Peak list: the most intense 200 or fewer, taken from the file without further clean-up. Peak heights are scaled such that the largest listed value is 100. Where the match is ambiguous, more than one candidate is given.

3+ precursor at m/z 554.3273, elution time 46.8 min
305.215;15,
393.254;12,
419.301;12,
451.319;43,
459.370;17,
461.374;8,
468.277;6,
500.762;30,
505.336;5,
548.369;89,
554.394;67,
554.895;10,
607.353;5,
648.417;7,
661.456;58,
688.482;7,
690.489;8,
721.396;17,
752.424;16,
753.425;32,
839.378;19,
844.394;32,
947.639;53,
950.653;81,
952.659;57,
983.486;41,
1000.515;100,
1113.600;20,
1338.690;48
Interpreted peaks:
ion	m/z
y1 +K[+304.2071]	451.32
y2 +P	548.37
y3 +I	661.46
b1 +[+304.2071]-Y	468.28
b5	1000.52
b5^2	500.76
b6 +I	1113.60
b2-17	607.35
b3-17	721.40
b5-17	983.49
intact tag	305.22
Assignment: [+304.2071]-YRNFDIPK[+304.2071]
How sure: very strong
Other possibilities: -
Theoretical neutral mass: 1659.9594 Da
Intensity explained: 46%
Bond coverage: 4 of 7
Organism: Homo sapiens
Measured neutral mass: 1659.960 Da

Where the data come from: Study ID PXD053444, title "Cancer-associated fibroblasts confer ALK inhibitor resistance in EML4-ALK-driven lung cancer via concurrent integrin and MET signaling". The sample was sourced from Homo sapiens. Conditions of this sample: run type: fraction series; extract: whole proteome (no phospho-enrichment); tmt channels: vehicle (DMSO) or ALK inhibitor (AL1), monoculture or coculture with fibroblasts, 4 replicates each; fraction: 20. The protease here was trypsin. Instrument of acquisition: Q Exactive.